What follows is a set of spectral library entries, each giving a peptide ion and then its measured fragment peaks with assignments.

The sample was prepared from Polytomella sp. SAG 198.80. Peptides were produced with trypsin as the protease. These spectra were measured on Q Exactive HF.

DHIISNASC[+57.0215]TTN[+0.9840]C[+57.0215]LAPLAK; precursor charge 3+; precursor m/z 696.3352
120.0811 (2)
129.1024 (3) y1-18
130.0865 (2) y1-17
133.0430 (4) immonium C(cam)
136.0758 (2)
147.1129 (4) y1
175.1196 (4)
183.1495 (2) internal PL-28
200.1392 (2) y2-18
211.1440 (4) internal PL
218.1502 (12) y2
225.0985 (2) a2
228.1345 (7)
253.0932 (27) b2
272.1706 (3)
277.1383 (2)
282.1812 (10) internal LAP
327.2037 (3)
331.2334 (4) y3
334.1872 (2)
345.1612 (2) internal C[+57.0215]LA
347.1711 (11)
348.1736 (12)
350.1919 (3)
353.2175 (4) internal APLA
366.1773 (44) b3
376.1929 (7) b7^2
377.1111 (2) internal TN[+0.9840]C[+57.0215]
389.1478 (2) internal N[+0.9840]C[+57.0215]L
402.1846 (2)
410.2767 (2) y4-18
410.6999 (4) b8-18^2
419.7096 (3) b8^2
420.2256 (11)
428.2869 (100) y4
453.2518 (2)
472.2893 (13)
474.2636 (3)
479.2644 (31) b4
491.2630 (2)
495.7386 (4)
499.3252 (39) y5
548.2878 (11) b5-18
558.2579 (4)
566.2990 (14) b5
575.3121 (10)
583.2616 (4)
612.4092 (22) y6
638.2913 (4)
640.2832 (6)
662.3250 (30) b6-18
666.7997 (5)
674.8074 (31)
678.3286 (6)
680.3364 (45) b6
687.8192 (39)
733.3540 (9)
751.3762 (68) b7
772.4373 (37) y7
820.3968 (35) b8-18
838.4054 (32) b8
887.4646 (57) y8
988.5125 (53) y9
1089.5627 (32) y10
Match probability: 99%